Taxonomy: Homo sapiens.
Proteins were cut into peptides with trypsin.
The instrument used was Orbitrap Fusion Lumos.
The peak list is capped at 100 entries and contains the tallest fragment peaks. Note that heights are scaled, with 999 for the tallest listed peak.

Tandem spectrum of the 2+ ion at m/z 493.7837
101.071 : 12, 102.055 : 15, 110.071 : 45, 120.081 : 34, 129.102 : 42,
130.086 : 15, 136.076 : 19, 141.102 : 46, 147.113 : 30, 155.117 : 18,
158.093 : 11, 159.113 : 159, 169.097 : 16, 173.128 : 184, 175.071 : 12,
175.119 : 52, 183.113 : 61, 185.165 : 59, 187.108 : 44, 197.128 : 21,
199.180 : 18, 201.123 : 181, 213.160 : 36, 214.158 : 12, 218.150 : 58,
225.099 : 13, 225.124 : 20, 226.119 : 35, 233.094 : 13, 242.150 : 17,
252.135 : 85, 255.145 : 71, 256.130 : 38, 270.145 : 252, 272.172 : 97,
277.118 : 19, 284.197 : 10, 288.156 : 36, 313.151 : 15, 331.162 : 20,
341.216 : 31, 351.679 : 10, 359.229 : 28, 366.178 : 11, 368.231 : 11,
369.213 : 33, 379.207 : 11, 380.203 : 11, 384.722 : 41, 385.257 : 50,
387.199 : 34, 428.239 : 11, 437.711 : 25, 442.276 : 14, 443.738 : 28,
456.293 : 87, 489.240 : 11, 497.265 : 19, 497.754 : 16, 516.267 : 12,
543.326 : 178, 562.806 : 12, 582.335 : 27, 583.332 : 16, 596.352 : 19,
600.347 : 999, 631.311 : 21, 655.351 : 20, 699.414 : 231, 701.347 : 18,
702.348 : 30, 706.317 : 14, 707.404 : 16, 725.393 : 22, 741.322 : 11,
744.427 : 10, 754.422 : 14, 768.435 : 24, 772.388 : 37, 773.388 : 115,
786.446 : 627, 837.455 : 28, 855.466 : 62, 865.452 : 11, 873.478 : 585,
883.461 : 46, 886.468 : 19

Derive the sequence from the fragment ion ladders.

Precursor m/z 493.7837 at 2+ works out to 985.553 Da neutral mass.

Reading the y ions from the C-terminus, with water plus a proton (19.018) as the start:
y1 175.119: +156.101 = R
y2 272.172: +97.053 = P
y3 385.257: +113.085 = L/I
y4 456.293: +71.036 = A
y5 543.326: +87.033 = S
y6 600.347: +57.021 = G
y7 699.414: +99.067 = V
y8 786.446: +87.032 = S
y9 873.478: +87.032 = S
The whole peptide (MH+) lies 113.08 above the last y ion, matching L/I

The b-ion series, read from the N-terminus, with a start of 1.007 (one proton):
b2 201.123: +200.116 = a mass that would fit L/I + S, or T + V
b3 288.156: +87.033 = S

The sequence assigned to this spectrum is ISSVGSALPR, and its computed mass is 985.556 Da. Telling L from I takes more than these masses.

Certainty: confident
What each peak is: 175.119 = y1, 272.172 = y2, 385.257 = y3, 456.293 = y4, 543.326 = y5, 600.347 = y6, 699.414 = y7, 786.446 = y8, 873.478 = y9, 201.123 = b2, 288.156 = b3, 158.093 = y1-17, 255.145 = y2-17, 368.231 = y3-17, 582.335 = y6-18, 768.435 = y8-18, 384.722 = y8-18^2, 855.466 = y9-18, 428.239 = y9-18^2, 183.113 = b2-18, 270.145 = b3-18, 369.213 = b4-18, 173.128 = a2, 159.113 = int(SV-28), 169.097 = int(SV-18), 175.071 = int(SS), 187.108 = int(SV), 331.162 = int(SSVG)